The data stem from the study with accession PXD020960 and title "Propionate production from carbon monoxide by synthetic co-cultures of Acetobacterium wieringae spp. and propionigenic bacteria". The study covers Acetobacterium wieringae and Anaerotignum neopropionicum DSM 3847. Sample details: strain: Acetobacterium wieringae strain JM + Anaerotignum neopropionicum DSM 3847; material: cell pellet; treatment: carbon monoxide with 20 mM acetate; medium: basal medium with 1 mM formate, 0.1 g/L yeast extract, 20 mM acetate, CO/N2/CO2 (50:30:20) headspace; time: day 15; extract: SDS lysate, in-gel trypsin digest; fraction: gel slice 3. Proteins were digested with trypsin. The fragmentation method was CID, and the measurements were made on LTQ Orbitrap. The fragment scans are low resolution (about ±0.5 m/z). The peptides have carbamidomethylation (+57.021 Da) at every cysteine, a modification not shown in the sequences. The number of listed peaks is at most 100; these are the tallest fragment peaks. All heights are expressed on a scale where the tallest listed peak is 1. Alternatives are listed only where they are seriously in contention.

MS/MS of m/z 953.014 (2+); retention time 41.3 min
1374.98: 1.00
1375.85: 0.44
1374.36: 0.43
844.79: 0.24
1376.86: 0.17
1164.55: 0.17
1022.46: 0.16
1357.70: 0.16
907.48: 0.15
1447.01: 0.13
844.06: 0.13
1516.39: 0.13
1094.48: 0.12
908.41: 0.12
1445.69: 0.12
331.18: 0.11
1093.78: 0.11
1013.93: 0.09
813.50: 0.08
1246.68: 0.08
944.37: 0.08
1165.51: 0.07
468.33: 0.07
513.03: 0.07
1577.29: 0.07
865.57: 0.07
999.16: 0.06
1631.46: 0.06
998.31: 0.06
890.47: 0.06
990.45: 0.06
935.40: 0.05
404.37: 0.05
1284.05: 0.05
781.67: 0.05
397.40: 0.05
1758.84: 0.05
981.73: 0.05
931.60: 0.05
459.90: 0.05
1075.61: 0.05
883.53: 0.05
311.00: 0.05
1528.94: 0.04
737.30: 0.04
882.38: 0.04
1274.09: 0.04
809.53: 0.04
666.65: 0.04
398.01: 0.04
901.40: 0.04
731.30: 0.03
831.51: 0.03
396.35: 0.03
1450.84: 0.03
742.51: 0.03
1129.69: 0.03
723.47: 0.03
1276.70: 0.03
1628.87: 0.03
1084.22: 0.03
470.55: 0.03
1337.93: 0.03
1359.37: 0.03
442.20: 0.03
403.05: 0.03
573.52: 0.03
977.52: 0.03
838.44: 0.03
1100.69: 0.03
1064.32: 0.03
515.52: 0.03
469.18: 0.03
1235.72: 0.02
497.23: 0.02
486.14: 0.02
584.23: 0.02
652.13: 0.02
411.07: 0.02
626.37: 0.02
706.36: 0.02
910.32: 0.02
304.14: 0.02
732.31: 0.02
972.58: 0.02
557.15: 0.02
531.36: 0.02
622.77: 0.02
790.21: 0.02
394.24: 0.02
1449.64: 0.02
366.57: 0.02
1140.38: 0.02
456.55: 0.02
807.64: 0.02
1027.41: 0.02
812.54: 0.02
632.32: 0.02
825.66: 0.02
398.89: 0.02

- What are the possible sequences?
  TVQMAPLAADYIENLKK
Reliability: 0.99
Alternatives: n/a

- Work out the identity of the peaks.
  - 1374.98: y12
- 1375.85: y12 iso1
- 1164.55: y10
- 1022.46: y8
- 1357.70: y12-NH3
- 907.48: y7
- 844.06: y15-H2O(2+)
- 1445.69: y13
- 1093.78: y9
- 1246.68: a12
- 1165.51: y10 iso1
- 998.31: b10
- 890.47: y7-NH3
- 1758.84: b16
- 1075.61: y9-H2O
- 883.53: b9
- 311.00: b3-H2O
- 442.20: b4-H2O
- 531.36: b5

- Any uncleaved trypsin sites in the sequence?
  The count is 1, after K16.

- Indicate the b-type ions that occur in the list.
  b5, b9, b10 and b16.

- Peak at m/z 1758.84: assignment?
  That peak, m/z 1758.84, is b16: the first 16 residues (TVQMAPLAADYIENLK), charge 1+.